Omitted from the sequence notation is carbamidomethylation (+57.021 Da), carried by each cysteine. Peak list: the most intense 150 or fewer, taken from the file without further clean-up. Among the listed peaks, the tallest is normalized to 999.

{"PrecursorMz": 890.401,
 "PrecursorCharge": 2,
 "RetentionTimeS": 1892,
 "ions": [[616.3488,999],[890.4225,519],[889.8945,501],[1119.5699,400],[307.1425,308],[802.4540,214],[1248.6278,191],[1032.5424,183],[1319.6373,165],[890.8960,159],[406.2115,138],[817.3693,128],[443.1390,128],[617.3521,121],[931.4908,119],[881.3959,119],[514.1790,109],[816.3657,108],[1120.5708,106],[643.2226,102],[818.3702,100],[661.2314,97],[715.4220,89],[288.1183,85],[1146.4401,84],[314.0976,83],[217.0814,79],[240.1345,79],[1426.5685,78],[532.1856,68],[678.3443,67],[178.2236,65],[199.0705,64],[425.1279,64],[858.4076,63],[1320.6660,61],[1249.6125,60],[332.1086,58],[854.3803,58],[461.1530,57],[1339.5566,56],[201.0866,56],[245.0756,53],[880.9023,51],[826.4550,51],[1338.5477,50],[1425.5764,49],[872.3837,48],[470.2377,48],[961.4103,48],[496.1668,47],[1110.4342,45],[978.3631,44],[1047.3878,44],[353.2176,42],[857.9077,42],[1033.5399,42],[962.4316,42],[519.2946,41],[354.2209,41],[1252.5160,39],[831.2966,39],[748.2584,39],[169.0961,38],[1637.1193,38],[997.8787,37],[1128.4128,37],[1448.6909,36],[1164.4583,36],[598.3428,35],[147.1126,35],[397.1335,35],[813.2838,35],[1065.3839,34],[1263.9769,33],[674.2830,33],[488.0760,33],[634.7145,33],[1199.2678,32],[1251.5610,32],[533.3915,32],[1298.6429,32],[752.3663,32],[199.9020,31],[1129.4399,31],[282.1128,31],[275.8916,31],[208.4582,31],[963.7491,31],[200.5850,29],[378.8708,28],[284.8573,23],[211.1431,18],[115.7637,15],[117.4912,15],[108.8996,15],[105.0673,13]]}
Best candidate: EDSEAESTESVPLVCK
How sure: 0.99
PTMs: only the fixed ones; Chemical formula: C72H118N18O32S; Order not shown by the fragments: E1-D2
Peak assignments: 147.1126 y1, 201.0866 internal EA, 211.1431 internal PL, 217.0814 a2, 245.0756 b2, 288.1183 internal SEA, 307.1425 y2, 314.0976 b3-H2O, 332.1086 b3, 406.2115 y3, 443.1390 b4-H2O, 461.1530 b4, 514.1790 b5-H2O, 519.2946 y4, 532.1856 b5, 616.3488 y5, 617.3521 y5 13C, 643.2226 b6-H2O, 661.2314 b6, 715.4220 y6, 748.2584 b7, 802.4540 y7, 817.3693 y15-NH3++, 831.2966 b8-H2O, 881.3959 p-H2O++, 931.4908 y8, 978.3631 b9, 1032.5424 y9, 1033.5399 y9 13C, 1047.3878 b10-H2O, 1065.3839 b10, 1119.5699 y10, 1120.5708 y10 13C, 1146.4401 b11-H2O, 1164.4583 b11, 1248.6278 y11, 1319.6373 y12, 1448.6909 y13

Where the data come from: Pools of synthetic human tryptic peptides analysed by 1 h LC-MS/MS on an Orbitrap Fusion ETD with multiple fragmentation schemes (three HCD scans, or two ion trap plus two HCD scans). The sample: run type: standard. For these spectra the fragmentation method was HCD. Origin: chemical peptide synthesis.